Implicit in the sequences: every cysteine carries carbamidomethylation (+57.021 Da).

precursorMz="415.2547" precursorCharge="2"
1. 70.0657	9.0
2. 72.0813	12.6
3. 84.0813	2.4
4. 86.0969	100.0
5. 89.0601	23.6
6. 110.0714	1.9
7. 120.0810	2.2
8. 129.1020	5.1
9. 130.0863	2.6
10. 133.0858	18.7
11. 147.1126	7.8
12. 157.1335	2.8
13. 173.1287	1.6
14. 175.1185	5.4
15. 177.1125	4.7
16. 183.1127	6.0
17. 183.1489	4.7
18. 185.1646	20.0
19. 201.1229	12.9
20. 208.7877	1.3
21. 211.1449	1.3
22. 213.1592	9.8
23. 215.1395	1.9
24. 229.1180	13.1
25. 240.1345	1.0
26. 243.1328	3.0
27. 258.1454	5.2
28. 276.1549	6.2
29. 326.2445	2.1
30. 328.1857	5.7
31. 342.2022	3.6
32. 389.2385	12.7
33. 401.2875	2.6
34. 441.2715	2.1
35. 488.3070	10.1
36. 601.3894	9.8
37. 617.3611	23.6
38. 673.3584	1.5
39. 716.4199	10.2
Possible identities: {"LDIVLEK": 0.99}
Formula: C38H68N8O12
Cleavages seen: 6 of 6
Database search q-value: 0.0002
Taxon: Amycolatopsis mediterranei
Precursor neutral mass: 828.495 Da
Interpreted peaks: 147.1126: y1 +K; 276.1549: y2 +E; 389.2385: y3 +L; 488.3070: y4 +V; 601.3894: y5 +I; 716.4199: y6 +D; 229.1180: b2 +LD; 342.2022: b3 +I; 441.2715: b4 +V; 129.1020: y1-H2O; 130.0863: y1-NH3; 258.1454: y2-H2O; 201.1229: a2; 185.1646: internal IV-CO; 213.1592: internal IV; 215.1395: internal LE-CO; 243.1328: internal LE; 326.2445: internal IVL; 328.1857: internal DIV; 72.0813: imm(V); 84.0813: imm(K-NH3); 86.0969: imm(L/I)

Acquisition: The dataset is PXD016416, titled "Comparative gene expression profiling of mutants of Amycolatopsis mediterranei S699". The sample derives from Amycolatopsis mediterranei S699. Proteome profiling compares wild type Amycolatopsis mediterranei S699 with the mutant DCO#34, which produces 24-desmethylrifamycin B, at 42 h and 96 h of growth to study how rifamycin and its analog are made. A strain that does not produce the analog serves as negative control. Conditions of this sample: material: cells. The proteins underwent trypsin digestion. Spectrometer: Q Exactive.